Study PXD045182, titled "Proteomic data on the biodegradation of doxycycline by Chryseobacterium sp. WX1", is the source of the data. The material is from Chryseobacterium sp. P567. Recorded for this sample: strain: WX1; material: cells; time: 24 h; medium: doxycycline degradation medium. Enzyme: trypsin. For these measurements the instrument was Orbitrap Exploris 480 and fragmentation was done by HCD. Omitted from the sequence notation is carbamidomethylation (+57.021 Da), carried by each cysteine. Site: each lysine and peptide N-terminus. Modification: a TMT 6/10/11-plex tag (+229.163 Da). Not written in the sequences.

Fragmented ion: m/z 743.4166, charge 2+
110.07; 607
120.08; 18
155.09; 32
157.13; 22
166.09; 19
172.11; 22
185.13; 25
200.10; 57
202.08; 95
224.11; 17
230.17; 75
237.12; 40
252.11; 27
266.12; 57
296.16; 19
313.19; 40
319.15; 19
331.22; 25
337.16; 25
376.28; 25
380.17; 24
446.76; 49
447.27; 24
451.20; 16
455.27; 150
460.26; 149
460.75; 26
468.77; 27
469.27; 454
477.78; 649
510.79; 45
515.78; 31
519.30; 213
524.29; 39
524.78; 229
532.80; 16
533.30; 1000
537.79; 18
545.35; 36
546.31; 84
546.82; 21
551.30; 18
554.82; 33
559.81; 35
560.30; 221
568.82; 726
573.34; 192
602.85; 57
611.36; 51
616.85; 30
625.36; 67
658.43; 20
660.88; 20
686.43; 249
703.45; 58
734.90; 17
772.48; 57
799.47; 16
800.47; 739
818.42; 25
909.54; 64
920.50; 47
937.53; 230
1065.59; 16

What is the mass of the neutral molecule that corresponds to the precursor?
It comes to 1484.819 Da, via (m/z − 1.00728) × 2.

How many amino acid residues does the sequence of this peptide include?
Number of residues: 11.

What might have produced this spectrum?
TEIINHQAIAF
How sure: very strong

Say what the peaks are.
| m/z | ion |
|---|---|
| 533.30 | b7^2 |
| 800.47 | b5 |
| 568.82 | b8^2 |
| 110.07 | immonium H |
| 469.27 | b6^2 |
| 686.43 | b4 |
| 937.53 | b6 |
| 524.78 | b7-NH3^2 |
| 560.30 | b8-NH3^2 |
| 573.34 | b3 |
| 460.26 | b2 |
| 230.17 | whole tag |
| 625.36 | b9^2 |
| 909.54 | a6 |
| 772.48 | a5 |
| 266.12 | int. HQ |
| 200.10 | int. QA |
| 920.50 | b6-NH3 |
| 313.19 | int. QAI |
| 237.12 | y2 |
| 524.29 | b7-H2O^2 |
| 545.35 | a3 |
| 559.81 | b8-H2O^2 |
| 616.85 | b9-NH3^2 |
| 252.11 | int. NH |
| 460.75 | b6-NH3^2 |
| 185.13 | int. AI |
| 331.22 | b1 |
| 337.16 | int. HQA |
| 380.17 | int. NHQ |
| 172.11 | int. QA-CO |
| 157.13 | int. AI-CO |
| 660.88 | b10^2 |
| 658.43 | a4 |
| 166.09 | y1 |
| 120.08 | immonium F |
| 224.11 | int. NH-CO |
| 734.90 | prec-NH3^2 |
| 1065.59 | b7 |
| 451.20 | int. NHQA |